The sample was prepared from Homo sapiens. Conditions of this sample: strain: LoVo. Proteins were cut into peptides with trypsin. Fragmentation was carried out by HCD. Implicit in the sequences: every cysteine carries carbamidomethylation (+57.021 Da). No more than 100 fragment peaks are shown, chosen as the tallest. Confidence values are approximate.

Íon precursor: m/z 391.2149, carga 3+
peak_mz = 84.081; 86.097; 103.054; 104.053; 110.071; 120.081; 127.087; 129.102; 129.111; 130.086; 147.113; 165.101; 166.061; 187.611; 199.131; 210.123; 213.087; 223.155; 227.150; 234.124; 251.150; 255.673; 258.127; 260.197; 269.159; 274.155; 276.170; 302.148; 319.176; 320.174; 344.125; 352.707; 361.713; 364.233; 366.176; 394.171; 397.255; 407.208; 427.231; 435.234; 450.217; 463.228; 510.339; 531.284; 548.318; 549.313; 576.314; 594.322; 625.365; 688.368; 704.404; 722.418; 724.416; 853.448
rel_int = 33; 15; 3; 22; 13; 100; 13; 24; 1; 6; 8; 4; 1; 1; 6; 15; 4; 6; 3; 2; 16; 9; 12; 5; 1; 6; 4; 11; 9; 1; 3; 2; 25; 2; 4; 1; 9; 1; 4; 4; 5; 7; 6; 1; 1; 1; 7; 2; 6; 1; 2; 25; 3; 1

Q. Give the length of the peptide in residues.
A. 9 residues.

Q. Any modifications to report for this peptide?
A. Yes, the peptide carries carbamylation on the N-terminus.

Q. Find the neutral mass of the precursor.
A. 1170.623 Da = 3 × (m/z − 1.00728).

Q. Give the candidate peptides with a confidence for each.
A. (carb)-FKMPDLHLK 0.99

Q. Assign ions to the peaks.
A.
* 84.081 = imm(K-NH3)
* 86.097 = imm(L/I)
* 104.053 = imm(M)
* 110.071 = imm(H)
* 120.081 = imm(F)
* 129.102 = y1-H2O
* 130.086 = y1-NH3
* 147.113 = y1
* 199.131 = y3(2+)
* 213.087 = PD internal
* 223.155 = LH-CO internal
* 251.150 = LH internal
* 255.673 = y4(2+)
* 260.197 = y2
* 302.148 = b2-NH3
* 319.176 = b2
* 344.125 = MPD internal
* 352.707 = y6-H2O(2+)
* 361.713 = y6(2+)
* 364.233 = LHL internal
* 366.176 = DLH internal
* 397.255 = y3
* 427.231 = y7(2+)
* 450.217 = b3
* 463.228 = PDLH internal
* 510.339 = y4
* 576.314 = PDLHL internal
* 625.365 = y5
* 704.404 = y6-H2O
* 722.418 = y6

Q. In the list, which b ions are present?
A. b2 and b3.

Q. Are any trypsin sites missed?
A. Yes, 1: after K2.

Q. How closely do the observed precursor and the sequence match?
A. The theoretical m/z is 391.2146, which gives an error of +0.8 ppm.